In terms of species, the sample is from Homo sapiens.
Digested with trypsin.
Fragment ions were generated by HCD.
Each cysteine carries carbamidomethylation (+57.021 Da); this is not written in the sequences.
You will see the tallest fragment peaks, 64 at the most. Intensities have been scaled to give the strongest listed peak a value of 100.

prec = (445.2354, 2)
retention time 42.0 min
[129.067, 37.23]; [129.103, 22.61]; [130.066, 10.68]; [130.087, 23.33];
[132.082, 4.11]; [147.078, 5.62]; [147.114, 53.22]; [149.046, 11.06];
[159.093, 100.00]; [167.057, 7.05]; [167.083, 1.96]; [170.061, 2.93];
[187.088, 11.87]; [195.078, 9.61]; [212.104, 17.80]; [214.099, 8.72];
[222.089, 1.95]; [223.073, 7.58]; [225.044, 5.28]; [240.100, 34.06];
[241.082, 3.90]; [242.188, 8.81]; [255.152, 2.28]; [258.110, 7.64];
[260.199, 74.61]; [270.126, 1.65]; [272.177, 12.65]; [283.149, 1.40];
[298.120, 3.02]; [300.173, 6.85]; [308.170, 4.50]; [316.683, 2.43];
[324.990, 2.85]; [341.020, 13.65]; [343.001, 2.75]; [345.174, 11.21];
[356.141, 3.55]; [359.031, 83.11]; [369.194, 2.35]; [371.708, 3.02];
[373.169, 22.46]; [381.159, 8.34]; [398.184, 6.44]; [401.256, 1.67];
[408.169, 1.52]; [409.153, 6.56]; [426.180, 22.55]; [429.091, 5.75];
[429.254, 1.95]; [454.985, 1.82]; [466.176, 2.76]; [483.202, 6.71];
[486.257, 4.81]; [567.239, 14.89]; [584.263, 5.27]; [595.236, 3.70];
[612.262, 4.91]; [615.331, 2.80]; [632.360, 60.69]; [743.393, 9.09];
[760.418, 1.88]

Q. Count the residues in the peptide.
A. It has 6 residues.

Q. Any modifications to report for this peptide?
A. Modifications to report: none.

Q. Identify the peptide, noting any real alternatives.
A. EQWWLK
Chance of being right: 95%

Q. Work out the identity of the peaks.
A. 129.103 is y1-H2O, 130.087 is y1-NH3, 147.114 is y1, 159.093 is W immonium, 240.100 is b2-H2O, 241.082 is b2-NH3, 242.188 is y2-H2O, 258.110 is b2, 260.199 is y2, 272.177 is int. WL-CO, 300.173 is int. WL, 308.170 is y4-NH3++, 316.683 is y4++, 345.174 is int. WW-CO, 373.169 is int. WW, 426.180 is b3-H2O, 429.254 is y3-NH3, 486.257 is int. WWL, 612.262 is b4-H2O, 615.331 is y4-NH3, 632.360 is y4, 743.393 is y5-NH3, 760.418 is y5

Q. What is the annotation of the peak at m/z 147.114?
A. m/z 147.114 represents y1, namely the last residue (K), charge 1+.

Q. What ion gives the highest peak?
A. You are looking at W immonium at m/z 159.093, which corresponds to the immonium ion of tryptophan.

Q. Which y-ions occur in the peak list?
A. y1, y2, y4 and y5.

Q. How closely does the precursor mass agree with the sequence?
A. Against the calculated m/z of 445.2320, the error is +7.7 ppm.